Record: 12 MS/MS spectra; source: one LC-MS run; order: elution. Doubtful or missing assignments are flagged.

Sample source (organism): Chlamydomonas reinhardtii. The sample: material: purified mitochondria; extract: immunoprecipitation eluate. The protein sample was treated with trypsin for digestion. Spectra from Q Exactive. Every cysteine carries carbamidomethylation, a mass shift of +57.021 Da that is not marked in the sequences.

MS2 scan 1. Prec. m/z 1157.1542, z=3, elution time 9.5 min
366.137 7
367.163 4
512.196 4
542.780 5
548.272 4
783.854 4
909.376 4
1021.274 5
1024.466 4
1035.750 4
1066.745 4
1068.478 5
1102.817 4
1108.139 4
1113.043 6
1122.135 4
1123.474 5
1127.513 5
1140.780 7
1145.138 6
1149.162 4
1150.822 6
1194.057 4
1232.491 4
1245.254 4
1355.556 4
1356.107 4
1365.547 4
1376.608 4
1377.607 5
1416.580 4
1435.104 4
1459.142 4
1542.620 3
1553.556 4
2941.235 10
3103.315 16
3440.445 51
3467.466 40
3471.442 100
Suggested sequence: not identified

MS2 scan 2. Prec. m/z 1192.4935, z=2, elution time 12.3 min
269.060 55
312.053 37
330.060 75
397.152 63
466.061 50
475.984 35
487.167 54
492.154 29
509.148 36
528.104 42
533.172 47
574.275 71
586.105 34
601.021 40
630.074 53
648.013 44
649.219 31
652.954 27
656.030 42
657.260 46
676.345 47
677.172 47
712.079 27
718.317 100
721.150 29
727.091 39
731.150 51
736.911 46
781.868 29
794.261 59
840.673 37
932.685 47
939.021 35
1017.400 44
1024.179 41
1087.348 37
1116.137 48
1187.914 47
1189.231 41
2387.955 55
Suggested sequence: none found

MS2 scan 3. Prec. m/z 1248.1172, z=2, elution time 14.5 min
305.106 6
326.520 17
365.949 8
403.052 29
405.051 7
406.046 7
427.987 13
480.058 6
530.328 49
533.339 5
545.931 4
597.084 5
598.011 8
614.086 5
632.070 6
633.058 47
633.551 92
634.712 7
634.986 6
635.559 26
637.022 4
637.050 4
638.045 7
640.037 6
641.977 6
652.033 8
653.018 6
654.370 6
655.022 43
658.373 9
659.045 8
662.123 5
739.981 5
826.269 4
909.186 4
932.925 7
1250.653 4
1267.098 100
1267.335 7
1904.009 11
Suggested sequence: unknown

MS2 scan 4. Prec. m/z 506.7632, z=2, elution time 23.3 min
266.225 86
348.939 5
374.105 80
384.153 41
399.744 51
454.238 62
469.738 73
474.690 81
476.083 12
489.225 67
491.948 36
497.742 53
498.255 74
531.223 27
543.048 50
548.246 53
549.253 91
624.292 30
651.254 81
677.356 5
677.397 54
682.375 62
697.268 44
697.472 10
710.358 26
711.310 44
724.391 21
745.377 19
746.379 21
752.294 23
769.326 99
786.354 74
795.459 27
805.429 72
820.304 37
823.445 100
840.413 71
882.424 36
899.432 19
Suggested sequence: unknown

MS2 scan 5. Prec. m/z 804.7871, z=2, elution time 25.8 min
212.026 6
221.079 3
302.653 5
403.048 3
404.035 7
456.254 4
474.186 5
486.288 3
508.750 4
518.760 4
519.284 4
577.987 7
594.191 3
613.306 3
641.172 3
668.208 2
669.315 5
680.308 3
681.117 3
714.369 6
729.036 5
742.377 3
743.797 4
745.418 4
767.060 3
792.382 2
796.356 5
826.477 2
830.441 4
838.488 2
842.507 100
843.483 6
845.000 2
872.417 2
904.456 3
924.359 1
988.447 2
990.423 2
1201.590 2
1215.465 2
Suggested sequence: unidentified

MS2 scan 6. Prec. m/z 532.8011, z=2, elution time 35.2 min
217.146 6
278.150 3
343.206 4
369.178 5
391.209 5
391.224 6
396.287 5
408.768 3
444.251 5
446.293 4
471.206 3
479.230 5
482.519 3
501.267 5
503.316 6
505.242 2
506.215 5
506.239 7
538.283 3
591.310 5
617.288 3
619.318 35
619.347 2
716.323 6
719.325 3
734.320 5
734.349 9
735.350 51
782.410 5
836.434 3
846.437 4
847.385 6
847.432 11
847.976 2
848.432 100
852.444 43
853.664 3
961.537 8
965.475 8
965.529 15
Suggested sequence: VLADYGVLSK
Estimated confidence: possible, 60%
Matched peaks: 391.209 -> y7++ | 446.293 -> y4 | 503.316 -> y5 | 591.310 -> a6 | 619.318 -> b6 | 852.444 -> y8 | 965.529 -> y9

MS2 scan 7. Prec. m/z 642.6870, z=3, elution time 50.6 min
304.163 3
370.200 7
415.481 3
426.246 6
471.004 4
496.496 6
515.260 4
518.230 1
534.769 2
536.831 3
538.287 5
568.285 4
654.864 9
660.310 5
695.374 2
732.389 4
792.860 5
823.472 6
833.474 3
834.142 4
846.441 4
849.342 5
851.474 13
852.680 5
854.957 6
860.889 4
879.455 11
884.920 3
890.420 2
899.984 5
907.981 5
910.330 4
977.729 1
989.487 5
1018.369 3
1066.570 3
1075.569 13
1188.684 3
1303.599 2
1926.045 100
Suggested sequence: KGGTSHLGLPVFNTVAEAK
Estimated confidence: probable, 90%
Mass error: +1.1 ppm | Stretches of unproven order: K1-H6, L7-G8, P10-V11, T14-E17, A18-K19
Matched peaks: 426.246 -> b9++ | 538.287 -> y10++ | 568.285 -> b6 | 654.864 -> b13++ | 732.389 -> y7 | 833.474 -> b9-H2O | 846.441 -> b17-NH3++ | 851.474 -> b9 | 854.957 -> b17++ | 879.455 -> y8 | 1075.569 -> y10 | 1188.684 -> y11 | 1926.045 -> parent

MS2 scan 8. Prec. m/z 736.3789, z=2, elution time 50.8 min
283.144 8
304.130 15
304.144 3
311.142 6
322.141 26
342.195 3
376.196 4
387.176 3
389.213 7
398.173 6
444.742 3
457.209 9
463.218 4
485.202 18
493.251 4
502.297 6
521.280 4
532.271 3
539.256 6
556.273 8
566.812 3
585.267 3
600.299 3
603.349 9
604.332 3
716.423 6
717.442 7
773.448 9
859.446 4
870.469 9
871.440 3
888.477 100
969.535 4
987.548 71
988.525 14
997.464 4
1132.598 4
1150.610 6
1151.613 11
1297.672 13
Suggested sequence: no reliable match

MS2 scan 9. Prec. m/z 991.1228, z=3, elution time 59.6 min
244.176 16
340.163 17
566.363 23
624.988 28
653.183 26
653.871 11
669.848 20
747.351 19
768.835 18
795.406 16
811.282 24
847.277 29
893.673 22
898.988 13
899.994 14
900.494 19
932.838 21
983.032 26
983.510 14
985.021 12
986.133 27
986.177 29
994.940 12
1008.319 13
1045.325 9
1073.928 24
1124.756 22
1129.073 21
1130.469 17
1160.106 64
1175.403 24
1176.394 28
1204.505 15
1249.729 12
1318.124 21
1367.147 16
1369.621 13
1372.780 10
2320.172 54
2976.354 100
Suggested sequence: no confident match

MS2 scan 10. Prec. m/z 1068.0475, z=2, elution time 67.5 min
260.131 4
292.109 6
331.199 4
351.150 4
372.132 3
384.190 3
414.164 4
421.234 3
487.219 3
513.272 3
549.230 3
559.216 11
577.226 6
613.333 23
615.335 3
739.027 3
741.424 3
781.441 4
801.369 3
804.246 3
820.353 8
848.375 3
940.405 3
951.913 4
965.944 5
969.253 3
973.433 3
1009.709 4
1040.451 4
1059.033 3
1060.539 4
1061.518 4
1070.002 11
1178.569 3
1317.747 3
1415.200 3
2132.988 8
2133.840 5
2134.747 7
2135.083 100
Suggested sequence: not identified

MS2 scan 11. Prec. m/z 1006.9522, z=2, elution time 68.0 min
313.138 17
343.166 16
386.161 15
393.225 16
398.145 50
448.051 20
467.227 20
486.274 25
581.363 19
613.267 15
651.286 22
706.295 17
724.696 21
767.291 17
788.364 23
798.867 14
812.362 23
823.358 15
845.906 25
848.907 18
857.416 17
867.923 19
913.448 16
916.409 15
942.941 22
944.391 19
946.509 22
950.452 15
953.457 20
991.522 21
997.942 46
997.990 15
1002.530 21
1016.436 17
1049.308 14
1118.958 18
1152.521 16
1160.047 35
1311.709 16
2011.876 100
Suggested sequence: not identified

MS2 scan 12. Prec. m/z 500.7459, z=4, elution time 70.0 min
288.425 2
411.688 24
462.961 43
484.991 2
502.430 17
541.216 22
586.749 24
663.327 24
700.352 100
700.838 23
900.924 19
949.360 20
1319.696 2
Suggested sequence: AGSTANAQLPSSSQVAAHM[Oxidation]R
Estimated confidence: possible, 55%
Matched peaks: 700.352 -> y6